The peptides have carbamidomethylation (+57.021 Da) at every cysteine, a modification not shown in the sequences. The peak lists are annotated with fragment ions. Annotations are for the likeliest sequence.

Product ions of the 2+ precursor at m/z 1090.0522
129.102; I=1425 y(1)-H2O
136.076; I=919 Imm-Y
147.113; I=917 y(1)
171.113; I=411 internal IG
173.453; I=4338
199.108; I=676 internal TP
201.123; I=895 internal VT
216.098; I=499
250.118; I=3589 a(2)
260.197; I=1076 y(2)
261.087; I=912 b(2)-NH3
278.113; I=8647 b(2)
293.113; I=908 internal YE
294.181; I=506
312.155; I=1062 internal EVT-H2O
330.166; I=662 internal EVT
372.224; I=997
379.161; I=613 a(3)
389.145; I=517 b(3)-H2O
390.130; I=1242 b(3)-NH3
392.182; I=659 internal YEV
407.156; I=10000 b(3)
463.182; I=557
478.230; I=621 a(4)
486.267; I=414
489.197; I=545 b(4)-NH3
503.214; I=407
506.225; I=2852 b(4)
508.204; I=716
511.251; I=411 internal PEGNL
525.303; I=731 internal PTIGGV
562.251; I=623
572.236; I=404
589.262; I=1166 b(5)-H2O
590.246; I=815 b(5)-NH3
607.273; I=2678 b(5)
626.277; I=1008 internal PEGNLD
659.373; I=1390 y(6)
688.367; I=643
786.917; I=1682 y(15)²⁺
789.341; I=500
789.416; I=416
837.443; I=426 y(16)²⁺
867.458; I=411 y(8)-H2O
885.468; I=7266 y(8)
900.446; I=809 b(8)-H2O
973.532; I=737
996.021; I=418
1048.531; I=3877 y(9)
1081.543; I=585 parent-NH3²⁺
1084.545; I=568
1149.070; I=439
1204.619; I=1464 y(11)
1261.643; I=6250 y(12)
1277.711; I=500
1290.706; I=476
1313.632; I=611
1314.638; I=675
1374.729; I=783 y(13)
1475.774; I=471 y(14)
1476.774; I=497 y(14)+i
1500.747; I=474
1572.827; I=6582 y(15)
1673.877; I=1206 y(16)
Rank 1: NYEVTPTIGGVYPEGNLDLK
How sure: high, 99%
Elemental formula: C98H151N23O33; Theoretical neutral mass: 2178.0845 Da; Error: +2.5 ppm; Cleavages seen: 13 of 19; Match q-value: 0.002; Protein: Outer membrane peptidoglycan-binding protein (SMUL_2633, A0AA86ANZ5); Termini: one end was not made by the enzyme; Residues whose order the peaks leave open: N1-Y2, G10-V11, P13-E14, G15-D18

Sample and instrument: Organisms in this study: Sulfurospirillum multivorans and Sulfurospirillum cavolei NBRC 109482. Recorded for this sample: material: cells; extract: crude extract, short SDS gel cleanup. Digestion of the proteins employed trypsin. The mass spectrometer used was Orbitrap Fusion, with HCD as the fragmentation method.